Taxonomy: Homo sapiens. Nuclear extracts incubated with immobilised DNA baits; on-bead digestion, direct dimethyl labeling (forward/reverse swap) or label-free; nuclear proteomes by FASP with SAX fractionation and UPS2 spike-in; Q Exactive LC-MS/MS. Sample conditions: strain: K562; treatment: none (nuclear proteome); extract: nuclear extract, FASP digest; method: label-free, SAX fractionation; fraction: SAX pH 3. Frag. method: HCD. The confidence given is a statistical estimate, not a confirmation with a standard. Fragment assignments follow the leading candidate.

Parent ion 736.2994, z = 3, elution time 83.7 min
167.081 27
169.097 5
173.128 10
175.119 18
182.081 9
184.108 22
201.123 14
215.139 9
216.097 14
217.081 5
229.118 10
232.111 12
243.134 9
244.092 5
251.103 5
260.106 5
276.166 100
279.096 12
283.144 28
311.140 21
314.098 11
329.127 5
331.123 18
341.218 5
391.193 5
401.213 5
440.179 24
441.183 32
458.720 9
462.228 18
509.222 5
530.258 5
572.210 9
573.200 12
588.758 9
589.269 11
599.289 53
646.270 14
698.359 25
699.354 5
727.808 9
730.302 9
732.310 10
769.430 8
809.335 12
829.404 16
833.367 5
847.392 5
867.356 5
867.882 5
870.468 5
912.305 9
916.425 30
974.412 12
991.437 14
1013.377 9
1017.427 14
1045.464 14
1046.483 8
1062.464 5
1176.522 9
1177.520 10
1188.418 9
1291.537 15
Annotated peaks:
175.119 y1
216.097 int SQ
217.081 int ES
232.111 a2
244.092 int QD
251.103 int DY-CO
260.106 b2
276.166 y2
279.096 int DY
329.127 b3-H2O
331.123 int SQD
391.193 y3
458.720 y8^2+
462.228 y4
572.210 b5-H2O
573.200 b5-NH3
588.758 y10^2+
599.289 y5
646.270 y11^2+
698.359 y6
727.808 y12^2+
730.302 precursor-H2O^3+
809.335 y13^2+
829.404 y7
916.425 y8
974.412 y16^2+
1013.377 b8-H2O
1045.464 y9
1176.522 y10
1177.520 y10 M+1
1291.537 y11
Ranked matches:
1. QMSQDYYDMESMVHADTR, probability 0.99
Modifications: none
Elemental formula: C90H135N25O34S3
Theoretical neutral mass: 2205.8765 Da
Explained intensity: 58%
Cleavages seen: 14 of 17
Protein: Zinc finger CCCH domain-containing protein 14 (ZC3H14, Q6PJT7)
Protein positions: 448-465
Precursor neutral mass: 2205.876 Da
Order taken from the database: Q1-M2, S3-D5
Likely also present: ADPAFGLESSGIAGTTSDEPER, 3+, precursor 736.34. Ions: y3 401.213, y4 530.258, y6 732.310, y7 833.367, y9 991.437, y10 1062.464